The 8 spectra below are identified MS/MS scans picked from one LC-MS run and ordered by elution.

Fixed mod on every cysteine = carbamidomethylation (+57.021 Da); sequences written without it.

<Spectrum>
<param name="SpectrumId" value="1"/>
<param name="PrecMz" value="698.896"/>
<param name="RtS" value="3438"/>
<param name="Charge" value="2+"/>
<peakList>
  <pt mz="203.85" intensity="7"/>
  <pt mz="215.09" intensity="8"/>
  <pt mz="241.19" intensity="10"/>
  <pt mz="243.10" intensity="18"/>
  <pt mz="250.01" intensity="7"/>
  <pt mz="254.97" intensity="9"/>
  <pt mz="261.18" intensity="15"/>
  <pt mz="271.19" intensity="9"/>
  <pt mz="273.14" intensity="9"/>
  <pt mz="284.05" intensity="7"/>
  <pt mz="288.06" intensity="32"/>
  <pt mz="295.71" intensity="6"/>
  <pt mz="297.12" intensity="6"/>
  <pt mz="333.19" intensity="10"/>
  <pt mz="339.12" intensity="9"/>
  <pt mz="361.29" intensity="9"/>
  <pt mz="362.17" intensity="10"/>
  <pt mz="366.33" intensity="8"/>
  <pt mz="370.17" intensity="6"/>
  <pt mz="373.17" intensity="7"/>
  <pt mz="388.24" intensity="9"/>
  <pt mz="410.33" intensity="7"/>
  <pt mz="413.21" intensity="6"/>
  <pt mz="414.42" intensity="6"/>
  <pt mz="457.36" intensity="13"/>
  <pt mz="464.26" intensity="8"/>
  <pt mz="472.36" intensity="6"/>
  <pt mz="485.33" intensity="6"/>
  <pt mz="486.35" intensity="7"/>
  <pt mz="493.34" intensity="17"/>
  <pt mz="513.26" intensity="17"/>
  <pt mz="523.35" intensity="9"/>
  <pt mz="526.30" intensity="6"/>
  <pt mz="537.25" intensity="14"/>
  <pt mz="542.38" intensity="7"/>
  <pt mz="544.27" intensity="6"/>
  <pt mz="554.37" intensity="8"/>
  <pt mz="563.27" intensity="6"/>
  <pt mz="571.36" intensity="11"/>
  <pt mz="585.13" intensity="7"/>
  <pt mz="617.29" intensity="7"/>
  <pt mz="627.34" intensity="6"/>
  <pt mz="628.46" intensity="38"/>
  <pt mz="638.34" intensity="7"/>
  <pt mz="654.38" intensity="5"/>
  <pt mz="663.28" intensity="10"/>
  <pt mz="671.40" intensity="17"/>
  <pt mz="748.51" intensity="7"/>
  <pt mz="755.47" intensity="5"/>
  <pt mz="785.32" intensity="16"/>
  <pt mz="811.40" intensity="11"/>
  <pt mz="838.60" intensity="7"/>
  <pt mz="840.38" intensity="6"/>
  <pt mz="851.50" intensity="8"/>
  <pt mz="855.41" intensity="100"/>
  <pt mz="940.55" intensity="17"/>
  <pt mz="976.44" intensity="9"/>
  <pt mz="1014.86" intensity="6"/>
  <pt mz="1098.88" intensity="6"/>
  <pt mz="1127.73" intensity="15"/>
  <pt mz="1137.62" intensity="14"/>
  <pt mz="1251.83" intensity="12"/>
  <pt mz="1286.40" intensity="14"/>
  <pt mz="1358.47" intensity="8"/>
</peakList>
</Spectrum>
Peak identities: y(2) +NK 261.18; y(4) +PV 457.36; y(5) +S 544.27; y(8) +PDV 855.41; y(11) +SGK 1127.73; b(6) 542.38; b(10) 940.55; y(2)-H2O 243.10; y(5)-H2O 526.30; y(8)-NH3 838.60; b(4)-H2O 339.12
Call: GIVSGKPDVSPVNK (highly likely)
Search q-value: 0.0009 | Organism: Leishmania donovani

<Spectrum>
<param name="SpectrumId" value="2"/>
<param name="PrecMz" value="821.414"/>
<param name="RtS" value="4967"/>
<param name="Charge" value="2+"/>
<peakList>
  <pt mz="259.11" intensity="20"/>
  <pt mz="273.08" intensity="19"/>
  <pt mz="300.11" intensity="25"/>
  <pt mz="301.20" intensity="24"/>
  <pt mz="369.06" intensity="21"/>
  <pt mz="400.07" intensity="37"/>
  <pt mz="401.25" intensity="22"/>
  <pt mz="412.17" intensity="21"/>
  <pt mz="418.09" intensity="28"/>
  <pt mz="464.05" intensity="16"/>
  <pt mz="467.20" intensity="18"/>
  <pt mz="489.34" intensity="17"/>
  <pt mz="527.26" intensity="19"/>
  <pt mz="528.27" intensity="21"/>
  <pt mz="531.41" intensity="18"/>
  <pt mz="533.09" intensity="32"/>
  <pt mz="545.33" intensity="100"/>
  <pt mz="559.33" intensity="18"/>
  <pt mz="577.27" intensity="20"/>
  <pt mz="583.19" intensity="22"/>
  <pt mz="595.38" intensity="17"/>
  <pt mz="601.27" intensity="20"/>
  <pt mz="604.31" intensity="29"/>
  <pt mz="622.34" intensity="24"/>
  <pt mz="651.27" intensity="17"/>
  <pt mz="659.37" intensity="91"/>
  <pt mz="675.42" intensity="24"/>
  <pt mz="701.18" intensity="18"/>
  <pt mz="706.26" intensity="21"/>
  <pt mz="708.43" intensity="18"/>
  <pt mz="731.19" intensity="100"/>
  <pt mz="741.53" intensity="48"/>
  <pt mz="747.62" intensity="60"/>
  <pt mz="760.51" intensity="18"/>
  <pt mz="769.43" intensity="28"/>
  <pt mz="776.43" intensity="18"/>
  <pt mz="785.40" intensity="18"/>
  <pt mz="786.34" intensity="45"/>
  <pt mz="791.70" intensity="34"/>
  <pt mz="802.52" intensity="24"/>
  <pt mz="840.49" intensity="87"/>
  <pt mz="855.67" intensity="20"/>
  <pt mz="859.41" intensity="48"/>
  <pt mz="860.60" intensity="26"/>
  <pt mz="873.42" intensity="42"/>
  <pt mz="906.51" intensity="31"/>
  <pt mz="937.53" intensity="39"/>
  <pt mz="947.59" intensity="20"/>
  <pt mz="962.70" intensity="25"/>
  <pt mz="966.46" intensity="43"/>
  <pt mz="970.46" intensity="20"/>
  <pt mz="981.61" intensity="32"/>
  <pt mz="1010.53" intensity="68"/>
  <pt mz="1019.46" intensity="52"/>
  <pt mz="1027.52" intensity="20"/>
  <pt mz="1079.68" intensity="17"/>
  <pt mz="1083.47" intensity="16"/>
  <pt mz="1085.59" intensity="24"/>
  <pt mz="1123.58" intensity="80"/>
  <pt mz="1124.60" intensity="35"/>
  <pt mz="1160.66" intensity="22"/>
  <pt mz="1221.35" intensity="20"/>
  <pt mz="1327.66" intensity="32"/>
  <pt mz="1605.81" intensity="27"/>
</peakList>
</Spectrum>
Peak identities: y(4) 418.09; y(9) 731.19; y(10) +A 802.52; y(11) +A 873.42; y(12) +H 1010.53; y(13) +L 1123.58; y(15) +GF 1327.66; b(7) 769.43; b(8) +A 840.49; y(10)-NH3 785.40; a(6) 604.31; y(13) isotope 1124.60
Call: NTVGFLHAAAGAGGGGER (highly likely)
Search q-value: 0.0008

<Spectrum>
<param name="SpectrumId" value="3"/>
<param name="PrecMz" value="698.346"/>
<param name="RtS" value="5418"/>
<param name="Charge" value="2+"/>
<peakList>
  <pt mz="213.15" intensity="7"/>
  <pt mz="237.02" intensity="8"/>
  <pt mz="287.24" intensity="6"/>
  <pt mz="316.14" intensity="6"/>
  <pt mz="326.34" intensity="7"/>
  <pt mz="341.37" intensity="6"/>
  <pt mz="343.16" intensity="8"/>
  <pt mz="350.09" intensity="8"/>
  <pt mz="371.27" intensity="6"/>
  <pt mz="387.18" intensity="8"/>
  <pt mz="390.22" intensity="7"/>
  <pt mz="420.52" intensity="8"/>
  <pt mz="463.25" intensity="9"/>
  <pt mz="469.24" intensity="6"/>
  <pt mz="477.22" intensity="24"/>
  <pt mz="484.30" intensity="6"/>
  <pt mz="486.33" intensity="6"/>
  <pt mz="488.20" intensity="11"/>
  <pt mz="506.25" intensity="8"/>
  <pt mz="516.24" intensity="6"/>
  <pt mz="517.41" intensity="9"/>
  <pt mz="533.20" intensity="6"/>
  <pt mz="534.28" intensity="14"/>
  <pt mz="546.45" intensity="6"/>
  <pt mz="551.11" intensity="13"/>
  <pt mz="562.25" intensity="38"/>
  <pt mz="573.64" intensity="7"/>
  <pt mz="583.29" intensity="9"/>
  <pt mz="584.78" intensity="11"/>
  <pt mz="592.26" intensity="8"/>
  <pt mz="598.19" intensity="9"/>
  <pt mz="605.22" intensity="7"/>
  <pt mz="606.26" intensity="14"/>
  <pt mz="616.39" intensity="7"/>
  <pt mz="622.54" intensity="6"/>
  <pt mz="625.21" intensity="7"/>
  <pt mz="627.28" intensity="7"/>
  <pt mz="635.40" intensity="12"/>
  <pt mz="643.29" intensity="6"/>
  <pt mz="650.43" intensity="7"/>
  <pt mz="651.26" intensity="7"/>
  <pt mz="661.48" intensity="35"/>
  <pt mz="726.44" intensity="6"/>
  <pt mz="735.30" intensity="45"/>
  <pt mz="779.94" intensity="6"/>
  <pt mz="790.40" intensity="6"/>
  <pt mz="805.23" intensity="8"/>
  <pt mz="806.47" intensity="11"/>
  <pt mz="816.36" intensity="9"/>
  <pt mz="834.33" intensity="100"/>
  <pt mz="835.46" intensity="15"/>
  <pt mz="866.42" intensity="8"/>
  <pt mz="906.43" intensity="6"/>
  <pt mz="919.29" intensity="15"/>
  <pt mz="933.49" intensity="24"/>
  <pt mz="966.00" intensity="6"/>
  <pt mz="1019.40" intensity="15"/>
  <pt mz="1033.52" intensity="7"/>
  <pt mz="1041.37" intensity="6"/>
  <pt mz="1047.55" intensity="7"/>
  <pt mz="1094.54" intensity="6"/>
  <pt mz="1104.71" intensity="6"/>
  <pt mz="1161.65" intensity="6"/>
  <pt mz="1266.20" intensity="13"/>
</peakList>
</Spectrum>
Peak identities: y(5) 477.22; y(6) +E 606.26; y(7) +E 735.30; y(8) +V 834.33; y(9) +V 933.49; y(11) +DL 1161.65; b(3) +FSD 350.09; b(4) +L 463.25; b(5) +V 562.25; b(6) +V 661.48; b(7) +E 790.40; b(8) +E 919.29; b(10) +GG 1033.52; y(8)-H2O 816.36; b(6)-H2O 643.29; a(5) 534.28; y(8) isotope 835.46
Call: FSDLVVEEGGSTR (almost certain)
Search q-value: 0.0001

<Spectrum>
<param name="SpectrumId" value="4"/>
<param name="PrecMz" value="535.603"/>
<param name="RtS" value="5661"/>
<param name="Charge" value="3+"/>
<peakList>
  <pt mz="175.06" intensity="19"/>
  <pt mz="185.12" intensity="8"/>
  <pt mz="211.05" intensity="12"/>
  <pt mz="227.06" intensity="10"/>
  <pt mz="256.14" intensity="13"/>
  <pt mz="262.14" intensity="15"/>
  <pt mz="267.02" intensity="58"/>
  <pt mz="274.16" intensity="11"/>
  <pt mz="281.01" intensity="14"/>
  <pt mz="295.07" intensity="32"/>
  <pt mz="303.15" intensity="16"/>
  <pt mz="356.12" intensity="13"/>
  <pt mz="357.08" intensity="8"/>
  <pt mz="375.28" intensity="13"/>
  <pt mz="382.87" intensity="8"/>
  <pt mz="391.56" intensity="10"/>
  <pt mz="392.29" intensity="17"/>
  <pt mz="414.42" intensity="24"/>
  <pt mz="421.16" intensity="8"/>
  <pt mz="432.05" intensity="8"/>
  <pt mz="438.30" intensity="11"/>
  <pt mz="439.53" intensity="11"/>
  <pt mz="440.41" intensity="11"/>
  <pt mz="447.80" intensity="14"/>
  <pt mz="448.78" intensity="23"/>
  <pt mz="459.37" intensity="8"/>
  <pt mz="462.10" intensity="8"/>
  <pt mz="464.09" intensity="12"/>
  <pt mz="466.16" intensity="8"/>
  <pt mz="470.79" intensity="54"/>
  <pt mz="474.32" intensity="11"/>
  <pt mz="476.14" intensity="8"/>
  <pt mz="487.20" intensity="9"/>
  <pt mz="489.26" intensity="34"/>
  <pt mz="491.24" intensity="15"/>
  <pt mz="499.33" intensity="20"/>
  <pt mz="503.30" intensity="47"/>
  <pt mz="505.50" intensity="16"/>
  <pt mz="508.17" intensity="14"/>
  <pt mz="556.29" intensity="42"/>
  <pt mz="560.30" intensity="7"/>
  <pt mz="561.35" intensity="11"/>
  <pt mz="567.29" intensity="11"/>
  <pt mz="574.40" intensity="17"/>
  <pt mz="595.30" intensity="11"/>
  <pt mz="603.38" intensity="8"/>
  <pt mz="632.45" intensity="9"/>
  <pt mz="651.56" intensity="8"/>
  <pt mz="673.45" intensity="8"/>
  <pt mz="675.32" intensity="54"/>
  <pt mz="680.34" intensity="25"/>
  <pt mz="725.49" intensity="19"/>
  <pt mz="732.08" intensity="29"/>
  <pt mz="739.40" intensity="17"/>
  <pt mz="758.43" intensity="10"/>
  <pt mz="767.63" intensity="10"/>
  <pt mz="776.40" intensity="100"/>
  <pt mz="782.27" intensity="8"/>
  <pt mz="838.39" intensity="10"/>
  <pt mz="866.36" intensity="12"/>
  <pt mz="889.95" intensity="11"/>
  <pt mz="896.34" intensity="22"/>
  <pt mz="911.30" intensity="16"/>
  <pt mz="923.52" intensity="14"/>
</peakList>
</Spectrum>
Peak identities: y(1) +R 175.06; y(2) +S 262.14; y(3) +L 375.28; y(4) +Q 503.30; y(5) +A 574.40; y(6) +T 675.32; y(10)^2+ 595.30; y(12)^2+ +LC 732.08; y(13)^2+ +A 767.63; b(3) +AAL 256.14; b(8)^2+ 466.16; y(5)-H2O 556.29
Call: AALCYDHVTAQLSR (almost certain)
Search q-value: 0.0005

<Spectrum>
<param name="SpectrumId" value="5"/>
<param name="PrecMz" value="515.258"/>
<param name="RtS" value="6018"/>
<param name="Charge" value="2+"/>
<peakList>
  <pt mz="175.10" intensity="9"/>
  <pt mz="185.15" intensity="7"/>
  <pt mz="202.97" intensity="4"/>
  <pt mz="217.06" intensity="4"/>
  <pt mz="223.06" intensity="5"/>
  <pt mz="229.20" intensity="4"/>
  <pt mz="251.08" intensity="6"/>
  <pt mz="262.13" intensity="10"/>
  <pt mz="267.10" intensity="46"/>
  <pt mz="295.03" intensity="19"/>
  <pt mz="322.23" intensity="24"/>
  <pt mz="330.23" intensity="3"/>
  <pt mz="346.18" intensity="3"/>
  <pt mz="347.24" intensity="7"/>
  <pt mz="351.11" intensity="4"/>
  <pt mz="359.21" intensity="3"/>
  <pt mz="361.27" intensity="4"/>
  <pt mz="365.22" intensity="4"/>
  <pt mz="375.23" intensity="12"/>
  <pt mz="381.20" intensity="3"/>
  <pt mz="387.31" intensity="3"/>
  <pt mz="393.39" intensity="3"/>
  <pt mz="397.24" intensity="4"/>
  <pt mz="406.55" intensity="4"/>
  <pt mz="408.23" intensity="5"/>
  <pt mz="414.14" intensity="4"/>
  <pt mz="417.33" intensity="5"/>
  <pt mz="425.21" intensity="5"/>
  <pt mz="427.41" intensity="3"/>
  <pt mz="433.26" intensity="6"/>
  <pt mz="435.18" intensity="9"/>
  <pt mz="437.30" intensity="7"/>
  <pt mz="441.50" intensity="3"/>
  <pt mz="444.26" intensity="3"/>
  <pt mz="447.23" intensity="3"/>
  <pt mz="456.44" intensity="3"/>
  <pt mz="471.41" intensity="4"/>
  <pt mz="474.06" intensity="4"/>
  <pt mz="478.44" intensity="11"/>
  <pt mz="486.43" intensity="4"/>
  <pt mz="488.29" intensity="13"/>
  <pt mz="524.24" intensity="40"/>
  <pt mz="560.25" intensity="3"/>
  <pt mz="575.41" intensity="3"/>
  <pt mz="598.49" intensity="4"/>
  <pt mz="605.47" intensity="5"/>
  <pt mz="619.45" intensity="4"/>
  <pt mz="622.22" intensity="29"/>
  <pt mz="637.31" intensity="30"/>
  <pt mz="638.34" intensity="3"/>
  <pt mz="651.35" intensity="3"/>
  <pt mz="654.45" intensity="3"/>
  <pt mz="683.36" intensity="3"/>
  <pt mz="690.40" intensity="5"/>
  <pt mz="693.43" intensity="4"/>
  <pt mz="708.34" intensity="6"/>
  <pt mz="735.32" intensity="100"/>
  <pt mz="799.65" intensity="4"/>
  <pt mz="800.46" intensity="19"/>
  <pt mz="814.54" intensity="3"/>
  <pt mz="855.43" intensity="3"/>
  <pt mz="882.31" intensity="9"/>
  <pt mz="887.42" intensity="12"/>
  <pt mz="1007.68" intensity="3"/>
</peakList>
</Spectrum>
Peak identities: y(1) +R 175.10; y(2) +F 322.23; y(3) +D 437.30; y(4) +S 524.24; y(5) +L 637.31; y(6) +Y 800.46; y(7) +S 887.42; y(7)^2+ 444.26; b(7) 708.34; b(8) +F 855.43; y(7)-H2O^2+ 435.18; b(4)-H2O 375.23; b(5)-H2O 488.29; b(7)-H2O 690.40; a(4) 365.22; y(5) isotope 638.34
Call: AASYLSDFR (almost certain)
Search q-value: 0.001

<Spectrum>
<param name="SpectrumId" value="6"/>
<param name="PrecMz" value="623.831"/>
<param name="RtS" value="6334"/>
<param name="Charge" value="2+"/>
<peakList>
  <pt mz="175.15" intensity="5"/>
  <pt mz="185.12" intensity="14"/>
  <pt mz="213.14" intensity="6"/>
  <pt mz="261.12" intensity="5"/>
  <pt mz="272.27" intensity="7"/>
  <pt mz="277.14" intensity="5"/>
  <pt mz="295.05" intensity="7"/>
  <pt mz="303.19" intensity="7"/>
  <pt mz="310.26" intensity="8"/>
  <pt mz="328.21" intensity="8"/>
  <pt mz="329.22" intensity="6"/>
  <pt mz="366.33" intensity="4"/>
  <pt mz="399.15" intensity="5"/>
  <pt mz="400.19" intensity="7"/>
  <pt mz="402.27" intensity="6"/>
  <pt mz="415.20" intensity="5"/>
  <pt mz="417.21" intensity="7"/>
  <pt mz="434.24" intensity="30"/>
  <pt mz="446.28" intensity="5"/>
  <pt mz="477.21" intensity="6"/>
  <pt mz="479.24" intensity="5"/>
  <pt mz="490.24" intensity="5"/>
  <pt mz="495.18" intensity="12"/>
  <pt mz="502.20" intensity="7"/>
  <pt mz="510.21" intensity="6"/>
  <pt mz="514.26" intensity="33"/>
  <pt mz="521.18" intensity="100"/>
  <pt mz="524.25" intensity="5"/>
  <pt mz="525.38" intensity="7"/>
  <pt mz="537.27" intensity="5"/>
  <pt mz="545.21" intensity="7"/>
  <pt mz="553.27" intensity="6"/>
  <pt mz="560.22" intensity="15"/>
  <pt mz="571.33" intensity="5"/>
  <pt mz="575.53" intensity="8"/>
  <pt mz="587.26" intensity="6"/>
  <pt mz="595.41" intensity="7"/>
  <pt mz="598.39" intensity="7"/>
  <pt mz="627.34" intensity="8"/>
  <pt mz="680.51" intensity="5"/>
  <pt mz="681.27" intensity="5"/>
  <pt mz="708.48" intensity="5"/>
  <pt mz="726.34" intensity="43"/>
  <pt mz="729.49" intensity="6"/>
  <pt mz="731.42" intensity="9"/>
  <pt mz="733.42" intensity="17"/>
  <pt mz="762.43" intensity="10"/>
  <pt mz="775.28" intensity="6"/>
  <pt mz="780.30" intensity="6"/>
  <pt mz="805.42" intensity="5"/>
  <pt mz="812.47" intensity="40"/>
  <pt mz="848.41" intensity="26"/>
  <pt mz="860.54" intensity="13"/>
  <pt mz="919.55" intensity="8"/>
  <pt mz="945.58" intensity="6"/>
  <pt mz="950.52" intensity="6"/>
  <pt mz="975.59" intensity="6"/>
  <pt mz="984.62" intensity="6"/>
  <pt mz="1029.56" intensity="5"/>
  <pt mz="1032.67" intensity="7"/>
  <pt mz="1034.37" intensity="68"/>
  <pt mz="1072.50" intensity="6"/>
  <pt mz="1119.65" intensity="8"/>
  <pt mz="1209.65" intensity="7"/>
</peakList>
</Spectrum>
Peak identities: y(1) +R 175.15; y(2) +Q 303.19; y(3) +M 434.24; y(4) +S 521.18; y(6) +LV 733.42; y(7) +D 848.41; y(8) +A 919.55; y(9) +D 1034.37; b(2) +VI 213.14; b(3) +D 328.21; b(4) +A 399.15; b(5) +D 514.26; b(6) +L 627.34; b(7) +V 726.34; b(10) +SMQ 1072.50; y(3)-NH3 417.21; b(3)-H2O 310.26; b(7)-H2O 708.48; a(2) 185.12
Call: VIDADLVSMQR (almost certain)
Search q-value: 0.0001

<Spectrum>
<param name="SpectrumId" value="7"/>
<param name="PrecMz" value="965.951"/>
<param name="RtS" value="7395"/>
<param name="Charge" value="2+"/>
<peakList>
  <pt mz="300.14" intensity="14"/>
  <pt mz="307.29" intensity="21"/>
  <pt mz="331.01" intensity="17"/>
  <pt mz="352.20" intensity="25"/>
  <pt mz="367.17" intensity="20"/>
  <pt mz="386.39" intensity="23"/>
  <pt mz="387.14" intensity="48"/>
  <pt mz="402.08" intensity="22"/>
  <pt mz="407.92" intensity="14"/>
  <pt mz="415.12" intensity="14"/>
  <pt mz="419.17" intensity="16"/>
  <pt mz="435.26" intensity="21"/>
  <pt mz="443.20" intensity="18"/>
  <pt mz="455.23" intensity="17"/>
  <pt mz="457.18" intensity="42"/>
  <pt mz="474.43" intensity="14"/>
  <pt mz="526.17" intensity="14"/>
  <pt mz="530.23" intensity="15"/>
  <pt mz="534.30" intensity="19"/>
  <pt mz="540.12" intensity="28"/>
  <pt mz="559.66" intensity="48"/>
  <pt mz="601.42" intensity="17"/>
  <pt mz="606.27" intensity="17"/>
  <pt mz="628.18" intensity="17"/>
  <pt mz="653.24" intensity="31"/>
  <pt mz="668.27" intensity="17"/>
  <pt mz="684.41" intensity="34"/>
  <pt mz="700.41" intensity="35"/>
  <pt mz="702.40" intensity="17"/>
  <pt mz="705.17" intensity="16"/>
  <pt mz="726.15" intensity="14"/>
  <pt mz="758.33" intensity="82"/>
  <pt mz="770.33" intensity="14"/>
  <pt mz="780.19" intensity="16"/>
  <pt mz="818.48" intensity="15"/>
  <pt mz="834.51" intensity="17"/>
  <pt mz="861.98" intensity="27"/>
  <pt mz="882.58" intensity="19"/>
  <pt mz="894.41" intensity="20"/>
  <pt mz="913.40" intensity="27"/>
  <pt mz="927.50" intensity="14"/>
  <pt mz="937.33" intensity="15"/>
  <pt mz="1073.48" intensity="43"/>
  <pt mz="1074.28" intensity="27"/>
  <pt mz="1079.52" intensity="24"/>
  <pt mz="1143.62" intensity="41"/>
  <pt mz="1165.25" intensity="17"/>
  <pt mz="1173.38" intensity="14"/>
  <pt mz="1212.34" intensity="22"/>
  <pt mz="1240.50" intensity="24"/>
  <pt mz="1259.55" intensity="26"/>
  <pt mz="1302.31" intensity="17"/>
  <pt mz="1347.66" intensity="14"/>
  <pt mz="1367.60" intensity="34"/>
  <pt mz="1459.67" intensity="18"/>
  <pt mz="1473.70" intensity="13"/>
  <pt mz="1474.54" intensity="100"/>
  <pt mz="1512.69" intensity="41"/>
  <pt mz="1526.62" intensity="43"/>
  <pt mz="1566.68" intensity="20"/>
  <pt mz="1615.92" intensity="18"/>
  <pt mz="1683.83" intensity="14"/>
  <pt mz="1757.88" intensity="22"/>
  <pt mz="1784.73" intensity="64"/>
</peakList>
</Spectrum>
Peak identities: y(3) +YFK 457.18; y(10) 1173.38; y(13) +PIE 1512.69; b(3) +FRD 419.17; b(6) +PIE 758.33; b(9) +GEE 1073.48; b(13) 1474.54; b(15) +YF 1784.73; y(6)-NH3 770.33; b(3)-NH3 402.08; b(11)-H2O 1240.50
Call: FRDPIEGEEANTDYFK (highly likely)
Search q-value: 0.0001

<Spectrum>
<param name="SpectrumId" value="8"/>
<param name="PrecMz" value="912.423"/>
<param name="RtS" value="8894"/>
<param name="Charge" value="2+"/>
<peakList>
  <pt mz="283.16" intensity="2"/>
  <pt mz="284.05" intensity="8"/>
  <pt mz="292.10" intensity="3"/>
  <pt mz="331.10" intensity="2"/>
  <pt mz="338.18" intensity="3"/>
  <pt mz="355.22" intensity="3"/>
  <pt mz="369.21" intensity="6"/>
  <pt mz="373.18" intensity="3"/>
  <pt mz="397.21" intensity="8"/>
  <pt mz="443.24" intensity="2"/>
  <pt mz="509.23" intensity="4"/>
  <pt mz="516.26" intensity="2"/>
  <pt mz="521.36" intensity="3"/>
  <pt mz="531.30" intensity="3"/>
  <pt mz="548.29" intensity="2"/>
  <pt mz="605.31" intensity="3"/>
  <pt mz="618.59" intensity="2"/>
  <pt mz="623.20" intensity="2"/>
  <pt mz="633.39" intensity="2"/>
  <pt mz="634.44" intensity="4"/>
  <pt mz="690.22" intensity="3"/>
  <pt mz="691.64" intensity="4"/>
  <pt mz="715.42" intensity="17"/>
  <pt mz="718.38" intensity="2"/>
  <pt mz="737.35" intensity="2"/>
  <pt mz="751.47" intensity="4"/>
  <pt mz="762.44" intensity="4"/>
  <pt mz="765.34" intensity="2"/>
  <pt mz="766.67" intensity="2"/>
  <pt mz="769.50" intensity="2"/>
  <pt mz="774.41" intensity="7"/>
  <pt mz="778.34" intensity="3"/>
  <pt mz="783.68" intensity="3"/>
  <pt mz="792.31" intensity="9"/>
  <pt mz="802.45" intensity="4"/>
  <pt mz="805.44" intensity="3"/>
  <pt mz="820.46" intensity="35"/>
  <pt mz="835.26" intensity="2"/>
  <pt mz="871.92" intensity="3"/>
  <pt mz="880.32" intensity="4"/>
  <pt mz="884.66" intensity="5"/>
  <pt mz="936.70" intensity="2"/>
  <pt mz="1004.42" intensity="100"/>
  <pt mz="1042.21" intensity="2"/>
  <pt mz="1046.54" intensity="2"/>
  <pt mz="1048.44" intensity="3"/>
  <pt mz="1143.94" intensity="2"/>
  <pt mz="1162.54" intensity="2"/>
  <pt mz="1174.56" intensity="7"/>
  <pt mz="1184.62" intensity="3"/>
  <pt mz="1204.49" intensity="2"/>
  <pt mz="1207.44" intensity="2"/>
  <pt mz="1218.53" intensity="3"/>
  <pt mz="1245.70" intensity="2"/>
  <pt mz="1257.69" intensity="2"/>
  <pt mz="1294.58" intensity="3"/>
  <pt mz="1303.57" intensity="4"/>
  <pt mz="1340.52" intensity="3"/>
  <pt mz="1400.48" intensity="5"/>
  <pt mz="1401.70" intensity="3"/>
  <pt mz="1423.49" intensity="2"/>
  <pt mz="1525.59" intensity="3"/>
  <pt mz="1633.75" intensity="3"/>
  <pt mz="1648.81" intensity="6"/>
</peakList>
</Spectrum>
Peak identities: y(7) 778.34; y(9) +PE 1004.42; y(11) +GI 1174.56; y(12) +E 1303.57; y(14)^2+ +FP 774.41; b(4) 521.36; b(7) +EGI 820.46; b(9) +PE 1046.54; b(7)-H2O 802.45; a(7) 792.31
Call: EFFPEGIPECGSDALR (highly likely)
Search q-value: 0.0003

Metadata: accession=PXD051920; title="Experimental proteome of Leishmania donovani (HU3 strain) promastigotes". Species: Leishmania donovani. Conditions of this sample: strain: HU3; material: promastigote cells; time: mid-logarithmic growth phase; medium: RPMI with 10% fetal bovine serum and hemin. The protease here was trypsin. Instrument for these spectra: LTQ Orbitrap Velos. Fragment m/z values are accurate only to about 0.5.